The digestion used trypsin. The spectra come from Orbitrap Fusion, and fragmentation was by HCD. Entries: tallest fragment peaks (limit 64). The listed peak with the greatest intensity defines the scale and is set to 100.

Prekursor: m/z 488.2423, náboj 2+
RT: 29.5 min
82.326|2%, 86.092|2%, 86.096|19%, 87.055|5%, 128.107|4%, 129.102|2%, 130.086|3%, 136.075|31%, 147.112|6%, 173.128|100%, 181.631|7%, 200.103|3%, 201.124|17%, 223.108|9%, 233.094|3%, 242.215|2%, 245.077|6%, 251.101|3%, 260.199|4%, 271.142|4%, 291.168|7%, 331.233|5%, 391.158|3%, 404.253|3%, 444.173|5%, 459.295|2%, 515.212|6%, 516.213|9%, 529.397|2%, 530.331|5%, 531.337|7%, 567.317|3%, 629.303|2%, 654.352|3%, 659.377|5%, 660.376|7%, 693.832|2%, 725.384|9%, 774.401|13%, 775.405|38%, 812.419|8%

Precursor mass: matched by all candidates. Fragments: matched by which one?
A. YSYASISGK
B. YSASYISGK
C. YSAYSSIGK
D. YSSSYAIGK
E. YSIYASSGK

B, that is, YSASYISGK.

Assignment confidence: 0.99
Fragment ions: Imm-L/I (86.10), y1-H2O+ (129.10), y1-NH3+ (130.09), Imm-Y (136.08), y1+ (147.11), a2+ (223.11), b2-H2O+ (233.09), b2+ (251.10), y3+ (291.17), b4-H2O+ (391.16), y4+ (404.25), y5+ (567.32), y6+ (654.35), y7+ (725.38), y8+ (812.42)